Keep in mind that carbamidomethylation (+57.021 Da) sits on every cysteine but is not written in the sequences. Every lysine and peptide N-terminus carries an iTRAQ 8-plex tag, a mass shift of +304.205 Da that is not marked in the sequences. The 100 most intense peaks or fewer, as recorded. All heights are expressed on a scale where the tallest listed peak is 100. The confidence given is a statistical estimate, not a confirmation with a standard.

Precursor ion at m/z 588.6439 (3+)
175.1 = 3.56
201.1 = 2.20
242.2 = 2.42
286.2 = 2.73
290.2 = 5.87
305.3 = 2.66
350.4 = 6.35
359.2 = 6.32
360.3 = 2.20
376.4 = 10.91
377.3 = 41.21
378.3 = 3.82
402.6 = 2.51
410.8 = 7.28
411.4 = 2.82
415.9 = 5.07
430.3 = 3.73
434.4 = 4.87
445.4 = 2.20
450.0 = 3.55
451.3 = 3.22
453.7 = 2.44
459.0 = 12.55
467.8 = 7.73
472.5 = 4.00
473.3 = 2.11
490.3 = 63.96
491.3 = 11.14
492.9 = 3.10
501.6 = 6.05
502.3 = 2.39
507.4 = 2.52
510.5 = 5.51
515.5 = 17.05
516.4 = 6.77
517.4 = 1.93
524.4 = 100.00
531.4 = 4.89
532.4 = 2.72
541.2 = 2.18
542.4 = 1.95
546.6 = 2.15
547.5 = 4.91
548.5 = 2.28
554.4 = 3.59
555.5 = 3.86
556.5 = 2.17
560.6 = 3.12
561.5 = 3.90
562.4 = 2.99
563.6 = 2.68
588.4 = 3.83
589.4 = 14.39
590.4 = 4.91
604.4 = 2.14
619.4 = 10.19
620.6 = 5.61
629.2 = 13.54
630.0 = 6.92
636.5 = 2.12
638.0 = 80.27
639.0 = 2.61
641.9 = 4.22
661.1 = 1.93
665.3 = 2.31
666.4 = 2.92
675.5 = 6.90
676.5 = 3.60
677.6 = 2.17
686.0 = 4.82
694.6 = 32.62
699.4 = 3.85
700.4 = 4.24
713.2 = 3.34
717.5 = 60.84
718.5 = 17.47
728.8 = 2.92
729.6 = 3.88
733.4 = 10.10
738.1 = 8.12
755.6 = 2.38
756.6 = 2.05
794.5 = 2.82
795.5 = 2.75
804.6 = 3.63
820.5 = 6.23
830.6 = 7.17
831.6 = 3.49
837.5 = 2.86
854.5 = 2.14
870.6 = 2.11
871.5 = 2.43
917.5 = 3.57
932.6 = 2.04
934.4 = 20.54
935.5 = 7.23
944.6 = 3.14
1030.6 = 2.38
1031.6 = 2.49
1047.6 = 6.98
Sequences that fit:
* ANENSNIQVLSDR (confidence 99%)
Modified residues: only the fixed ones | Calculated monoisotopic mass: 1762.9116 Da | Mass error: -1.0 ppm | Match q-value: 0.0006 | Observed mass: 1762.910 Da
Fragment assignments: 175.1 (y1); 290.2 (y2); 376.4 (b1); 377.3 (y3); 378.3 (y3 iso1); 459.0 (b6-H2O(2+)); 490.3 (y4 or b2); 515.5 (b7-H2O(2+)); 524.4 (b7(2+)); 619.4 (b3); 638.0 (y11(2+) or b9(2+)); 694.6 (b10(2+)); 717.5 (y6); 718.5 (y6 iso1); 733.4 (b4); 738.1 (b11(2+)); 820.5 (b5); 830.6 (y7); 831.6 (y7 iso1); 934.4 (b6); 935.5 (b6 iso1); 944.6 (y8); 1031.6 (y9); 1047.6 (b7)

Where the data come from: Origin (species): Rattus rattus. Experimental condition: material: INS-1E insulinoma cells; strain: INS-1E. Digestion enzyme: trypsin. These are CID spectra acquired on LTQ Orbitrap Velos. Fragment m/z values are accurate only to about 0.5.